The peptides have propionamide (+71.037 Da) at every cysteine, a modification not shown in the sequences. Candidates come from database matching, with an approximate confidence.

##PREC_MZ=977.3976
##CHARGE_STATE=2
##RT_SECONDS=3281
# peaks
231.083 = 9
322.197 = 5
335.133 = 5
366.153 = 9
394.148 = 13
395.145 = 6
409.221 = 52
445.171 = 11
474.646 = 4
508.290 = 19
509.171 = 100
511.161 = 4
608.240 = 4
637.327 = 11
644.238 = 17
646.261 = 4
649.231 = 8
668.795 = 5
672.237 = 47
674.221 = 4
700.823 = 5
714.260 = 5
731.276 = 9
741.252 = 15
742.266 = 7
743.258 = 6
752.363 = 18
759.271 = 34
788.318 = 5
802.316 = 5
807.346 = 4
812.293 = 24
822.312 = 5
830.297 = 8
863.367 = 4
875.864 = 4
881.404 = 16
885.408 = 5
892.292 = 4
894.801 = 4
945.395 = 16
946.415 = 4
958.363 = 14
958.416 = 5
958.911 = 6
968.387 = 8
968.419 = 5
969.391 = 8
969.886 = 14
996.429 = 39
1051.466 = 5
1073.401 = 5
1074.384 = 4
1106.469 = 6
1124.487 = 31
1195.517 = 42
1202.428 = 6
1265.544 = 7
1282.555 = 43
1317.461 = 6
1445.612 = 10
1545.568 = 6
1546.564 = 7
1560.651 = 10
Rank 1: [Formyl]-AMYDYSAQDEDEVSFR
Certainty: 0.90
Modified residues: formylation on the N-terminus
Bond coverage: 12 of 15
Protein's organism: Homo sapiens
Order taken from the database: A1-M2, S14-R16
Matched peaks: 231.083 (b(2)) | 366.153 (a(3)) | 394.148 (b(3)) | 409.221 (y(3)) | 508.290 (y(4)) | 509.171 (b(4)) | 637.327 (y(5)) | 644.238 (a(5)) | 672.237 (b(5)) | 731.276 (a(6)) | 741.252 (b(6)-18) | 752.363 (y(6)) | 759.271 (b(6)) | 812.293 (b(7)-18) | 830.297 (b(7)) | 881.404 (y(7)) | 958.363 (b(8)) | 968.387 (precursor-18^2) | 996.429 (y(8)) | 1073.401 (b(9)) | 1106.469 (y(9)-18) | 1124.487 (y(9)) | 1195.517 (y(10)) | 1202.428 (b(10)) | 1265.544 (y(11)-17) | 1282.555 (y(11)) | 1317.461 (b(11)) | 1445.612 (y(12)) | 1545.568 (b(13)) | 1546.564 (b(13)+i) | 1560.651 (y(13))

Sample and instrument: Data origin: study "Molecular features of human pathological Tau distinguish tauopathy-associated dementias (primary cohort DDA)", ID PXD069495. The sample under study is from Homo sapiens. Digestion of the proteins employed trypsin. Acquired on timsTOF Pro.